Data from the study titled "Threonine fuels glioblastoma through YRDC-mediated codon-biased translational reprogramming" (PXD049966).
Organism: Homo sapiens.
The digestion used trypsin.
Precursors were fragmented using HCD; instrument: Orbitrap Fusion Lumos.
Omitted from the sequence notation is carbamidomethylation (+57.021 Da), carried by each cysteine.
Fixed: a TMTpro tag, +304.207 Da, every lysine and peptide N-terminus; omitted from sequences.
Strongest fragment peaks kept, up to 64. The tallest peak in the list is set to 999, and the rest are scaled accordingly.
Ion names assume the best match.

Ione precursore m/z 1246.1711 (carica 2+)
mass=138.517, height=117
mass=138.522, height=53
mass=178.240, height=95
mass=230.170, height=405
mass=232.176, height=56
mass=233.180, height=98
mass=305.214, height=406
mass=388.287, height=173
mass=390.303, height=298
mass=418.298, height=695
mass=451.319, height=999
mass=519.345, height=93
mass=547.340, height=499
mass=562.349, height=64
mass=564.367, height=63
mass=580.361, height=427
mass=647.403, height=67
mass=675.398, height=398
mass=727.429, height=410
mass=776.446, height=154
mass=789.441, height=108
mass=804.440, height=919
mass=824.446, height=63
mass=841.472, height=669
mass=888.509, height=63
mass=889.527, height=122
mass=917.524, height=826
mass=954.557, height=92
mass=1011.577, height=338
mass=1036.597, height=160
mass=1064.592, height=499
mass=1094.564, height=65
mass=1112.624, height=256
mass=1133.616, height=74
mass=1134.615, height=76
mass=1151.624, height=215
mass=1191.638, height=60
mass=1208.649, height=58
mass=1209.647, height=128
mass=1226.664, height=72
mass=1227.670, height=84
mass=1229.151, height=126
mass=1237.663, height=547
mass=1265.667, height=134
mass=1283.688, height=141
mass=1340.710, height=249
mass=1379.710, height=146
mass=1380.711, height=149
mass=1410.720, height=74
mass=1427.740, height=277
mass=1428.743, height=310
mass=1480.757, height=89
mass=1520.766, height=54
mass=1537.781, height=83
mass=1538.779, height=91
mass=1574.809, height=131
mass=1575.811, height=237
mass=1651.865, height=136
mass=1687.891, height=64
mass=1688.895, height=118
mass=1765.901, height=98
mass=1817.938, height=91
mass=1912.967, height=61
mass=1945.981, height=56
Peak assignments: whole tag = 305.214 | a1 = 390.303 | b1 = 418.298 | y1 = 451.319 | a2 = 519.345 | b2 = 547.340 | y2-H2O = 562.349 | y2 = 580.361 | a3 = 647.403 | b3 = 675.398 | y3 = 727.429 | a4 = 776.446 | b4 = 804.440 | y4-NH3 = 824.446 | y4 = 841.472 | a5 = 889.527 | b5 = 917.524 | y5 = 954.557 | y6 = 1011.577 | a6 = 1036.597 | b6 = 1064.592 | y7 = 1112.624 | b7-H2O = 1133.616 | b7-H2O 13C = 1134.615 | b7 = 1151.624 | b8 = 1208.649 | y8-NH3 = 1209.647 | y8 = 1226.664 | y8 13C = 1227.670 | precursor-NH3 2+ = 1237.663 | b9 = 1265.667 | y9 = 1283.688 | y10 = 1340.710 | b10 = 1379.710 | b10 13C = 1380.711 | y11-NH3 = 1410.720 | y11 = 1427.740 | y11 13C = 1428.743 | b11 = 1480.757 | b12 = 1537.781 | b12 13C = 1538.779 | y12 = 1574.809 | y12 13C = 1575.811 | y13 = 1687.891 | y13 13C = 1688.895
Assignment: LEQELFSGGNTGINFEK
Certainty: high
Mods: only the fixed ones
Elemental formula: C99[13C]14H177N23[15N]4O35
Theoretical neutral mass: 2490.3251 Da
Neutral mass: 2490.328 Da